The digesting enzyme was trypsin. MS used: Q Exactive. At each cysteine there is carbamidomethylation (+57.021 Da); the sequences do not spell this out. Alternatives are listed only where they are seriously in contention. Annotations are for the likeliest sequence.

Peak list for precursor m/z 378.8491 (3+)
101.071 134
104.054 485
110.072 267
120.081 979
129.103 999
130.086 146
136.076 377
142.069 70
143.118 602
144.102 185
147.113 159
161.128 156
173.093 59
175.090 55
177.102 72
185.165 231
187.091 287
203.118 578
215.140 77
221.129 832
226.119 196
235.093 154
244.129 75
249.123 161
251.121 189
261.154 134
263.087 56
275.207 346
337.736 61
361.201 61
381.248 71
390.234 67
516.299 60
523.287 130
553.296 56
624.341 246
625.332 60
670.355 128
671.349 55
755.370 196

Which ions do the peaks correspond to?
104.05 is Imm-M; 120.08 is Imm-F; 129.10 is y1-H2O; 130.09 is y1-NH3; 136.08 is Imm-Y; 147.11 is y1; 221.13 is a2; 235.09 is internal-MM-CO; 244.13 is internal-DK; 249.12 is b2; 263.09 is internal-MM; 275.21 is y2; 390.23 is y3; 553.30 is y4; 624.34 is y5; 755.37 is y6

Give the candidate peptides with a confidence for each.
TFMMAYDKK
Estimated probability: 0.99
Also possible: n/a

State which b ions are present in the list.
b2.

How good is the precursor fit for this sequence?
Since the calculated m/z is 378.8489, the error works out to +0.5 ppm.

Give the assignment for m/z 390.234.
m/z 390.234, ion y3, the last 3 residues (DKK), charge 1+.